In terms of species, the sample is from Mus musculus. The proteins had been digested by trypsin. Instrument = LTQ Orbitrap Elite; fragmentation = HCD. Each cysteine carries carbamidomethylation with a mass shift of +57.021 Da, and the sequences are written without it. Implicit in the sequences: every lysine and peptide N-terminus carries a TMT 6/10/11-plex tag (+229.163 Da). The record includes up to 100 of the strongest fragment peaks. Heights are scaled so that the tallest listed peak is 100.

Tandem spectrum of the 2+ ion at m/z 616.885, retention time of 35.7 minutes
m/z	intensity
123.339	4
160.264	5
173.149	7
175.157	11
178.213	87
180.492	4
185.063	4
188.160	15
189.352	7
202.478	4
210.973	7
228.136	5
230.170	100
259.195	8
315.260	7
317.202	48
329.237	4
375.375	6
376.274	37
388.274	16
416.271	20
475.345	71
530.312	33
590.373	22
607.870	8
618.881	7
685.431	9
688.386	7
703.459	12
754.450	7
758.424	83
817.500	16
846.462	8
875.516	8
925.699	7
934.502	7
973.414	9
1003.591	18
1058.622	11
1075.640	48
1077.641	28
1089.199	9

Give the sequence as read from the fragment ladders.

The neutral mass is 1231.755 Da for the 2+ precursor at m/z 616.885.

y-ion ladder, read starting at the C-terminus, from H2O plus a proton (19.018):
y1 376.274: +357.256 = K(+229.16)
y2 475.345: +99.071 = V
y3 590.373: +115.028 = D
y4 703.459: +113.086 = L/I
y5 817.500: +114.041 = N
Mass difference, last y ion to MH+: 415.26 = a mass that would fit S + V, after taking off the terminal +229.16

b series (read from the N-terminus; start 1.007, a proton):
b1 317.202: +316.195 = S with the terminal +229.16
b2 416.271: +99.069 = V
b3 530.312: +114.041 = N
b5 758.424: +228.112 = a mass that would fit D + L/I, or E + V, or M + P
Subtract the last b ion from the whole peptide (MH+, less water): 456.33 = a mass that would fit K(+229.16) + V

Peptide matched to the spectrum: SVNLDVK, computed mass 1231.754 Da. Telling L from I takes more than these masses.

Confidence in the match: very strong, 99%
Ions assigned: 376.27 y1+ +K, 475.35 y2+ +V, 590.37 y3+ +D, 703.46 y4+ +L, 817.50 y5+ +N, 317.20 b1+ +S, 416.27 b2+ +V, 530.31 b3+ +N, 758.42 b5+ +LD, 388.27 a2+, 228.14 internal NL, 230.17 tag ion